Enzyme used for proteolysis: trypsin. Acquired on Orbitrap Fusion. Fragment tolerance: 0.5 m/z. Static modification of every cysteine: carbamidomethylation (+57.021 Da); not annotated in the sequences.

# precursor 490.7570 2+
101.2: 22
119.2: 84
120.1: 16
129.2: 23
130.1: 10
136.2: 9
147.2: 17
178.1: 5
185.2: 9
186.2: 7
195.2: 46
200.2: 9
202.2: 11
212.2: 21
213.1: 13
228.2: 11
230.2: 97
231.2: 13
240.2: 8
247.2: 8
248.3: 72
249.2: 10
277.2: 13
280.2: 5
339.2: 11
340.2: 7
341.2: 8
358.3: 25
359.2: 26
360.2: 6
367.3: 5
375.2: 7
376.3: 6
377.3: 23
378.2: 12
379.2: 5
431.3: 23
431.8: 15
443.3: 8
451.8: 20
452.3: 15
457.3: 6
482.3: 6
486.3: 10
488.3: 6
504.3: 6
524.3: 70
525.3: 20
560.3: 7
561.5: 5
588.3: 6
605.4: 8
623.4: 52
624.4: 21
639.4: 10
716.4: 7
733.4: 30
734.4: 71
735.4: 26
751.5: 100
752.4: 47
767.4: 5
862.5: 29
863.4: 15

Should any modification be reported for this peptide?
No, none.

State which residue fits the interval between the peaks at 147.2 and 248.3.
The separation is 101.1, consistent with threonine (T) at residue mass 101.0.

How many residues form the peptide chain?
8 residues in total.

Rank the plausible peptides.
TQQVFETK, 99%

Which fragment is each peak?
ion	m/z
y1	147.2
y2	248.3
y3	377.3
y4	524.3
y5	623.4
y6	751.5
b2	230.2
b3	358.3
b4	457.3
b6	733.4
y1-H2O	129.2
y3-H2O	359.2
y5-H2O	605.4
y6-NH3	734.4
y7-NH3	862.5
b2-H2O	212.2
b3-NH3	341.2
b6-NH3	716.4
a2	202.2
imm F	120.1
y4 M+1	525.3
y5 M+1	624.4
y6-NH3 M+1	735.4
y6 M+1	752.4
y7-NH3 M+1	863.4

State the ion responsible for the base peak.
Peak at m/z 751.5, assigned y6: the last 6 residues (QVFETK), charge 1+.

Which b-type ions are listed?
b2, b3, b4 and b6.

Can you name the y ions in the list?
y1, y2, y3, y4, y5 and y6.